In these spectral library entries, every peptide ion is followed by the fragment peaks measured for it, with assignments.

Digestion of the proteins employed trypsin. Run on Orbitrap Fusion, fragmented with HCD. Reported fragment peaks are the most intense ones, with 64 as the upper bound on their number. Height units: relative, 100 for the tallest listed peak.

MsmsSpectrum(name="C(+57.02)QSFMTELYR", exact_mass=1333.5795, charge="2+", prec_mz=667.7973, peaks=[(120.081,74.6,"imm. F"),(126.091,24.1),(129.066,14.9),(129.102,51.6),(130.086,24.4),(133.043,46.6,"a1"),(136.076,93.0,"imm. Y"),(143.118,21.3),(147.113,43.4),(155.081,23.3),(157.133,14.8),(171.113,13.1),(172.108,19.3),(173.128,25.0),(173.467,17.7),(175.119,54.0,"y1"),(178.064,84.8),(181.061,28.5),(182.092,18.7),(183.112,16.6),(185.165,20.2),(187.108,21.6),(187.144,15.4),(197.128,13.4),(198.087,19.4),(199.180,38.4),(200.103,24.7),(200.139,28.9),(201.123,38.6),(215.139,24.6),(226.118,13.1),(227.175,33.3),(228.134,16.8),(229.118,13.8),(230.113,25.0),(235.108,13.9),(240.134,17.4),(242.150,13.9),(243.134,16.2),(246.124,14.9),(260.197,20.0),(272.070,21.4,"b2-NH3"),(274.119,20.2),(289.096,50.4,"b2"),(299.171,15.8),(313.187,16.3),(338.182,15.1,"y2"),(358.118,13.5,"b3-H2O"),(359.028,13.9),(365.182,13.8),(376.129,19.9,"b3"),(451.266,23.3,"y3"),(580.308,14.6,"y4"),(681.356,44.3,"y5"),(773.356,19.5),(812.396,46.1,"y6"),(819.454,18.0),(846.471,17.7),(920.426,18.3),(959.462,48.6,"y7"),(994.442,16.2),(1019.569,15.9),(1046.495,100.0,"y8"),(1049.505,49.6)])
Chance of being right: 99%

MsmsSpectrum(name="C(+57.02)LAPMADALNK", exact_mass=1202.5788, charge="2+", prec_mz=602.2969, peaks=[(110.071,9.2),(120.081,19.9),(127.086,6.4),(129.066,6.1),(129.102,24.5,"y1-H2O"),(130.086,10.3,"y1-NH3"),(133.043,7.7,"a1"),(136.076,33.3),(143.118,7.3),(147.113,22.0,"y1"),(155.081,19.7),(155.118,9.8),(157.133,15.0,"int(LA-CO)"),(169.133,7.4),(173.092,6.3),(173.128,18.0),(173.461,14.5),(175.119,14.8),(183.112,10.8),(185.128,8.9,"int(LA)"),(185.165,12.9),(187.107,8.4),(187.144,14.5),(197.128,19.2),(199.180,22.8),(201.087,6.6),(201.123,13.1),(213.160,8.1),(215.139,51.9),(220.156,12.1),(225.123,7.9),(227.175,11.7),(229.100,8.5,"int(PM)"),(240.170,6.0),(243.134,9.4),(246.127,100.0,"a2"),(254.150,7.7),(261.157,11.0,"y2"),(268.165,7.0),(274.122,61.0,"b2"),(339.203,7.6),(345.159,58.2,"b3"),(374.240,6.0,"y3"),(415.165,7.3,"int(PMAD)"),(428.232,18.7),(430.221,17.8,"y8 2+"),(445.276,9.5,"y4"),(476.245,11.9),(476.746,13.2),(478.753,19.9),(481.733,13.1),(508.286,6.7),(631.340,7.4,"y6"),(679.307,12.6),(683.321,8.3),(718.336,17.8),(731.403,7.0),(762.380,8.0,"y7"),(855.445,9.1),(859.434,88.8,"y8"),(930.470,43.4,"y9"),(956.498,7.3),(960.445,7.5),(979.448,16.6)])
Chance of being right: 99%